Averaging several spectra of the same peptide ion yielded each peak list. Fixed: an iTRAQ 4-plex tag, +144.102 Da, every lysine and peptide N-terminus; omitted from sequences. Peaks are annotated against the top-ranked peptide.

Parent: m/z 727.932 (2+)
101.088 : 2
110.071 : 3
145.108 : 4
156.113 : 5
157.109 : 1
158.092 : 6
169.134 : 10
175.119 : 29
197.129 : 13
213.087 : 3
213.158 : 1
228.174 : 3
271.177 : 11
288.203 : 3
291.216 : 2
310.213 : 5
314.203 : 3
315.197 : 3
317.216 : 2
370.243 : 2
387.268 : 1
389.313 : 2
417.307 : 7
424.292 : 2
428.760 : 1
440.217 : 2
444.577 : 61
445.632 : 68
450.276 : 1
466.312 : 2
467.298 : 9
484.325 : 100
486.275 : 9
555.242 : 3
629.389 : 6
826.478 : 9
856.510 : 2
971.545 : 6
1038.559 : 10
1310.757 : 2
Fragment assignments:
484.325: y4
175.119: y1
197.129: PV internal
271.177: y2-NH3
169.134: PV-CO internal
1038.559: y9
467.298: y4-NH3
826.478: y7
486.275: b6++
417.307: b1
629.389: b3
158.092: y1-NH3
971.545: b6
310.213: PVL internal
145.108: tag ion
288.203: y2
555.242: PDLND internal
213.087: PD internal
466.312: y4-H2O
389.313: a1
440.217: PDLN internal
856.510: b5
370.243: y3-NH3
213.158: VL internal
428.760: b5++
157.109: y1-H2O
387.268: y3
Interpretation: KPDLNDPVLR
Reliability: 99%
Molecular formula: C59[13C]6H111N17[15N]2O18
Backbone bonds with an ion: 7 of 9
Protein's organism: Arabidopsis thaliana
Order taken from the database: P2-D3, L4-N5

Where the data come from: This sample is of Arabidopsis thaliana origin. Fragmented by HCD.